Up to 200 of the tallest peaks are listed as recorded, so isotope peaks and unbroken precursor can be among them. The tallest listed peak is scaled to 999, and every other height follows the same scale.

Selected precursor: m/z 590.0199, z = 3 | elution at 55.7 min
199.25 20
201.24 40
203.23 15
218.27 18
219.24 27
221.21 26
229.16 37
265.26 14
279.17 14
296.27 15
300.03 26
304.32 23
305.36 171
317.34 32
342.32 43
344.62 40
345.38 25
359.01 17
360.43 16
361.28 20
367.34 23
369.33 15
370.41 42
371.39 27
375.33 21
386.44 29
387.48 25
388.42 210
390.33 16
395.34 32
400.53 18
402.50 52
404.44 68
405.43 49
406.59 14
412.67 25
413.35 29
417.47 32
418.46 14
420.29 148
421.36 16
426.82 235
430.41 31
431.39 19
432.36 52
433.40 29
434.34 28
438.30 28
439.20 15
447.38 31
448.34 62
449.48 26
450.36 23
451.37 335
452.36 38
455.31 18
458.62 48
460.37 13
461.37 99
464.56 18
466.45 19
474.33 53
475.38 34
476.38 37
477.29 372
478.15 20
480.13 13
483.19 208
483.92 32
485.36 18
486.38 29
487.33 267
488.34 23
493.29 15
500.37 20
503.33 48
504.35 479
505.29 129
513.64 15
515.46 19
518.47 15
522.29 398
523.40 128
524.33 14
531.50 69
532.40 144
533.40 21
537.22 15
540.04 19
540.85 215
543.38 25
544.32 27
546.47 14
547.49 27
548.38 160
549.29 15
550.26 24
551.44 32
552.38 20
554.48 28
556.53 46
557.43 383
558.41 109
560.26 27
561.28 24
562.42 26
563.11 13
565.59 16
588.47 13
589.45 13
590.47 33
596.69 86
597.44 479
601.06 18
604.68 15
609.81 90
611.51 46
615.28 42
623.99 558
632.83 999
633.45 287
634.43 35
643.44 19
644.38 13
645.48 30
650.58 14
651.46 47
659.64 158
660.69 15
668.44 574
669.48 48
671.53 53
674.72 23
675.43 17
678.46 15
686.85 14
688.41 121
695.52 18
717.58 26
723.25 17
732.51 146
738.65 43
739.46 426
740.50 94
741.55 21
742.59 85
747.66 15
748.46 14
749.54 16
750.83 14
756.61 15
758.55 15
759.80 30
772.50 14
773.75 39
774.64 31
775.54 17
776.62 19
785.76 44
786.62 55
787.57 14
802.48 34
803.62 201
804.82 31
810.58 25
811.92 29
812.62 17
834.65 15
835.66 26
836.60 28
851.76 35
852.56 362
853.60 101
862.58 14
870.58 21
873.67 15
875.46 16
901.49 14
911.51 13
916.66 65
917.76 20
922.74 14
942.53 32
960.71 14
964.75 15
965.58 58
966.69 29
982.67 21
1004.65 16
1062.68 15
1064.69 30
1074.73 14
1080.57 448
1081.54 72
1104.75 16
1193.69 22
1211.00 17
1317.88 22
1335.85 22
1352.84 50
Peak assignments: nothing assigned
Best hit: unidentified
Neutral mass: 1767.038 Da

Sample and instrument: Biological source: Rattus rattus. Experimental condition: material: INS-1E insulinoma cells; strain: INS-1E. Enzymatic digestion was performed using trypsin. For these measurements the instrument was LTQ Orbitrap Velos and fragmentation was done by CID. Fragments were measured at unit resolution, so match them within 0.5 m/z.